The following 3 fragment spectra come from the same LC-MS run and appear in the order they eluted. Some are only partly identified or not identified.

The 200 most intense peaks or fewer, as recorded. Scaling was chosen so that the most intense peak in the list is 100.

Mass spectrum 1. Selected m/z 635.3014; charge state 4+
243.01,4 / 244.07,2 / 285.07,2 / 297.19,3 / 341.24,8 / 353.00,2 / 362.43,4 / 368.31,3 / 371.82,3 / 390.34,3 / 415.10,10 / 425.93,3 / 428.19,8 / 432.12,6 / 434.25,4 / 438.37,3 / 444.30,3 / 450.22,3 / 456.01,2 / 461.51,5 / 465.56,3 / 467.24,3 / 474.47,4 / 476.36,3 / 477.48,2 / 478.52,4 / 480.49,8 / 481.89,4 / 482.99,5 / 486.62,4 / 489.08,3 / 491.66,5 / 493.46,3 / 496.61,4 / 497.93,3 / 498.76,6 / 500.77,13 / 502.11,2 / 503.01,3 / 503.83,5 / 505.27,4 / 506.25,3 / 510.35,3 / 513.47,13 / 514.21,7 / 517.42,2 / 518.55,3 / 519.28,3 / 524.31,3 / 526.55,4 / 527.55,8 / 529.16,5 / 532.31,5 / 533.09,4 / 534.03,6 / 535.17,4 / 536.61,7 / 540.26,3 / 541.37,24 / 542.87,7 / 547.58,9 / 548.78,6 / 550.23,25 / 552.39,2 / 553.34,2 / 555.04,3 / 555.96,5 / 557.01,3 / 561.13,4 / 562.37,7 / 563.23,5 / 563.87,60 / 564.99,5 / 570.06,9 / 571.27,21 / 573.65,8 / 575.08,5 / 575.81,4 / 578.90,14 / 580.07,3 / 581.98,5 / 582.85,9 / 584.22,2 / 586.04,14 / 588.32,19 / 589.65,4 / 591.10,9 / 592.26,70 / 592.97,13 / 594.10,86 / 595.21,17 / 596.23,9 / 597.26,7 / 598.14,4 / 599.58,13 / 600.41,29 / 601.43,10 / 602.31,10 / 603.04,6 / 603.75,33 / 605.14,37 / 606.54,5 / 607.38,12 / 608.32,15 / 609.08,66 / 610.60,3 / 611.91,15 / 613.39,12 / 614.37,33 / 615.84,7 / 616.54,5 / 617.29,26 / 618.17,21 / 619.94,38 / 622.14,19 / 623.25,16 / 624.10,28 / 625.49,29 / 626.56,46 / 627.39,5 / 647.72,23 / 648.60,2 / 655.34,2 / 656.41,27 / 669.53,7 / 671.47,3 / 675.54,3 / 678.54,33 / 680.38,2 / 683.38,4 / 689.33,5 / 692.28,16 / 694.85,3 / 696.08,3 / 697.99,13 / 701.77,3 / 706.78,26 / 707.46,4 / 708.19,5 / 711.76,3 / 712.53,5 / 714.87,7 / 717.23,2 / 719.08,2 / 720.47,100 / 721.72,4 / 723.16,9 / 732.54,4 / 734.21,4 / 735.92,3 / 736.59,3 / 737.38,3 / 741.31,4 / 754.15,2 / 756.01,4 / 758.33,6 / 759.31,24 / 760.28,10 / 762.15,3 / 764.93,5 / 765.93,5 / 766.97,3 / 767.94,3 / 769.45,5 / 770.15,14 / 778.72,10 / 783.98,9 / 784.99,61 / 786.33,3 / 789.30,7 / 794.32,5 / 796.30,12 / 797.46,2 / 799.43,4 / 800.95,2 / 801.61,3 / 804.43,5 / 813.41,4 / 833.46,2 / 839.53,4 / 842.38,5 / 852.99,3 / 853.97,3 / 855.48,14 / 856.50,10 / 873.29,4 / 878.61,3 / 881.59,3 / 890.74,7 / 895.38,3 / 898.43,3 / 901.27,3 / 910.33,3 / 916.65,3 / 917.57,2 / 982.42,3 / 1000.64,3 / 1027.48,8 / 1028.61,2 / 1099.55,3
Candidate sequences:
1. GESGNKGEPGSVGAQGPP[Oxidation]GPSGEEGKR (long shot)
Measured neutral mass: 2537.176 Da
Fragment assignments:
563.87,y11++
592.26,y12++
656.41,y13++
692.28,y14++
720.47,y15++
770.15,y16++
594.10,y19+++
784.99,y25+++
759.31,b8
500.77,b11++
1099.55,b12
550.23,b12++
578.90,b13++
614.37,b14++
678.54,b15++
706.78,b16++
697.99,b16-H2O++
760.28,b8 13C

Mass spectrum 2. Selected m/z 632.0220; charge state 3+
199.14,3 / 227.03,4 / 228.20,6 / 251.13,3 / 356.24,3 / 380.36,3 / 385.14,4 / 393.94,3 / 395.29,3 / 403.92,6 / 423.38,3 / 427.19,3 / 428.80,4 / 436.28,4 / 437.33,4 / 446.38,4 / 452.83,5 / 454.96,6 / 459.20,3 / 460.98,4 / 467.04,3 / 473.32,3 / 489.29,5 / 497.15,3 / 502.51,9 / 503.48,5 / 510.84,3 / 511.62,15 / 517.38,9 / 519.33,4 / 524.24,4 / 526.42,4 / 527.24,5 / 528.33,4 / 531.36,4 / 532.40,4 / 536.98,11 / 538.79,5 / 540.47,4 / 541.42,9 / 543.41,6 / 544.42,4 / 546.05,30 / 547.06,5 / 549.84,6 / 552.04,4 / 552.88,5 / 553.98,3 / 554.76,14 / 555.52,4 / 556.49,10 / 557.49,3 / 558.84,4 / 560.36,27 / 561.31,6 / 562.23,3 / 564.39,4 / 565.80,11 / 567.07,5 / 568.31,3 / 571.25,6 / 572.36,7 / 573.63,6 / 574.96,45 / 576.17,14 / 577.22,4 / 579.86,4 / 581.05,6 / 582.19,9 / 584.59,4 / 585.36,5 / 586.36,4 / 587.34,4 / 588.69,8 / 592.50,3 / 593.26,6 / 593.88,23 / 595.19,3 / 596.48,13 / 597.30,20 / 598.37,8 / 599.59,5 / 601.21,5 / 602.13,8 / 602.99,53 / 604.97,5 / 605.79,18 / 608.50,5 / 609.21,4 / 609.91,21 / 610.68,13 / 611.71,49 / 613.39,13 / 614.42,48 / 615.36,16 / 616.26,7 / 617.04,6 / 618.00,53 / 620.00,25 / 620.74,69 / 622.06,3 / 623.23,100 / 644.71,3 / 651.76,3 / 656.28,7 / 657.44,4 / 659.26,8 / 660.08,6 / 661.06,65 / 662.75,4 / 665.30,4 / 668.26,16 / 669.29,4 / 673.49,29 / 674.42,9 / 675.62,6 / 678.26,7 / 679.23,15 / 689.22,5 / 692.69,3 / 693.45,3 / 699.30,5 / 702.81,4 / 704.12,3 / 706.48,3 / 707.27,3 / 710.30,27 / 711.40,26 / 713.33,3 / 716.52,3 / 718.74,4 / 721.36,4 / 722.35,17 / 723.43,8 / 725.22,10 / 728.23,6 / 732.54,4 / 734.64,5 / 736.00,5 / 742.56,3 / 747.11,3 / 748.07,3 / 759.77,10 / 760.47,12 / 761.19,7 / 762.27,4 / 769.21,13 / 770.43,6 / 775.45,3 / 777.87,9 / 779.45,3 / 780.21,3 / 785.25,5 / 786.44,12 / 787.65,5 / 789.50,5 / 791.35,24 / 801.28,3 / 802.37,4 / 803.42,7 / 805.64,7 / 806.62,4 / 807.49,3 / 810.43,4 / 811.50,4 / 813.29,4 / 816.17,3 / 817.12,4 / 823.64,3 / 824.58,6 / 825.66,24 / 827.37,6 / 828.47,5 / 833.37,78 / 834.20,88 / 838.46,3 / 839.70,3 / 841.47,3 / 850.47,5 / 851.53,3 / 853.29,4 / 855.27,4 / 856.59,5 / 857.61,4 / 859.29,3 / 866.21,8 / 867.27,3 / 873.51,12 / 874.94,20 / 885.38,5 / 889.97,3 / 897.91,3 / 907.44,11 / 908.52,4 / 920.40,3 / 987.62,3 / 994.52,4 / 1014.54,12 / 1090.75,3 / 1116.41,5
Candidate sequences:
1. VQLLHSQNTSLINQK[Carbamyl]K (very likely)
Share of listed intensity explained: 19%; Measured neutral mass: 1893.044 Da
Fragment assignments:
560.36,y4
673.49,y5
786.44,y6
873.51,y7
777.87,y13++
834.20,y14++
556.49,y14+++
511.62,b9++
554.76,b10++
611.71,b11++
668.26,b12++
725.22,b13++
874.94,b15++
502.51,b9-H2O++
546.05,b10-H2O++
561.31,y4 13C
674.42,y5 13C

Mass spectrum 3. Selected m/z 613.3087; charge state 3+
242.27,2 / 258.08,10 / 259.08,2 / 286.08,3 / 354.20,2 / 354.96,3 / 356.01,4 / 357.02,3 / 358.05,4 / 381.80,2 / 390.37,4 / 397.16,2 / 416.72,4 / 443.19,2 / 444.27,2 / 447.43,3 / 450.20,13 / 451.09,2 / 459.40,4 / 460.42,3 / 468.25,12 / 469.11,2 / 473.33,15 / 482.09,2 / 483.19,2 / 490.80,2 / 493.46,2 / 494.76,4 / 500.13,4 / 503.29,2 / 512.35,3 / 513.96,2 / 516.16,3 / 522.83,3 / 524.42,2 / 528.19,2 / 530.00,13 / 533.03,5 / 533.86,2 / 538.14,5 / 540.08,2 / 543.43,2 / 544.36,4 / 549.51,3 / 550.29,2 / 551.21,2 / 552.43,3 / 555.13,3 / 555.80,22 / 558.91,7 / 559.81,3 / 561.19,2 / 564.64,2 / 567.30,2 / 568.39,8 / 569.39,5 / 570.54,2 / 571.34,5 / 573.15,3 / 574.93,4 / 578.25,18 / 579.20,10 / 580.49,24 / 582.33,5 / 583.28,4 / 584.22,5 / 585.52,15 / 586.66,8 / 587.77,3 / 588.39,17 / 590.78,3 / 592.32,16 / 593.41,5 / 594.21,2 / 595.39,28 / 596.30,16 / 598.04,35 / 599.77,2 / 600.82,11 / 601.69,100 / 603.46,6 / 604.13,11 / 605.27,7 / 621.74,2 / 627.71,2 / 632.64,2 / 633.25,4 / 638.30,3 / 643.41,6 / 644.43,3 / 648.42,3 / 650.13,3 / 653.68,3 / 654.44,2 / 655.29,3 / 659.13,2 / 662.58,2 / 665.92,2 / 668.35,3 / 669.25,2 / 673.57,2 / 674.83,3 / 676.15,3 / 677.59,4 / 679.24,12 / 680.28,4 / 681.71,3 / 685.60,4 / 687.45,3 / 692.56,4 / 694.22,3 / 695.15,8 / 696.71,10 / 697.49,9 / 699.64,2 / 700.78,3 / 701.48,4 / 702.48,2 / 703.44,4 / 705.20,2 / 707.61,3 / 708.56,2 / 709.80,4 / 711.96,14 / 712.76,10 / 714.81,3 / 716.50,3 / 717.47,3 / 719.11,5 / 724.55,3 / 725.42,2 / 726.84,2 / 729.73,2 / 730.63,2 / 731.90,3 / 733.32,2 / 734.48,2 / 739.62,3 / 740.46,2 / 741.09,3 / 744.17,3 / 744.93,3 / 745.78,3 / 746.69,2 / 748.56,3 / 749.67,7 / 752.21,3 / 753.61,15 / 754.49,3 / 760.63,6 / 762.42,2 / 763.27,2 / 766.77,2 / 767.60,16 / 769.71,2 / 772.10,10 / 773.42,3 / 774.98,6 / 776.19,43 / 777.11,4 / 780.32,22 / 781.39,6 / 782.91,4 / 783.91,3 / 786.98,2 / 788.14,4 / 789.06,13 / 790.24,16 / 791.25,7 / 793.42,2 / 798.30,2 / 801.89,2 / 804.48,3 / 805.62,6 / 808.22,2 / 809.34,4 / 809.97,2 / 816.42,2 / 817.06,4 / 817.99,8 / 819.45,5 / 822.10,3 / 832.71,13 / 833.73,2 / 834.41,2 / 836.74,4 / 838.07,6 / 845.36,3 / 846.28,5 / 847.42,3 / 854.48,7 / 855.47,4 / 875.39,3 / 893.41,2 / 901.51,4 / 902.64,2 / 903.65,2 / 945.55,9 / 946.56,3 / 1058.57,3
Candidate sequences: no confident match
Measured neutral mass: 1836.904 Da

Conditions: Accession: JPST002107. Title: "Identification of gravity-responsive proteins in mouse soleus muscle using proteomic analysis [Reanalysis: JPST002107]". The sample analysed here came from Mus musculus. Proteomic study of mouse soleus muscle under altered gravity (spaceflight, hypergravity and hindlimb unloading) to find gravity-responsive proteins linked to muscle and bone loss. Muscles from male C57BL/6J mice were analysed against matched controls, and soluble and insoluble protein fractions appear to have been measured separately. Sample conditions: strain: C57BL/6J; material: soleus muscle; treatment: hypergravity. Digestion protease: trypsin. MS instrument: LTQ Orbitrap Elite. Expect fragment mass errors of up to 0.5 m/z.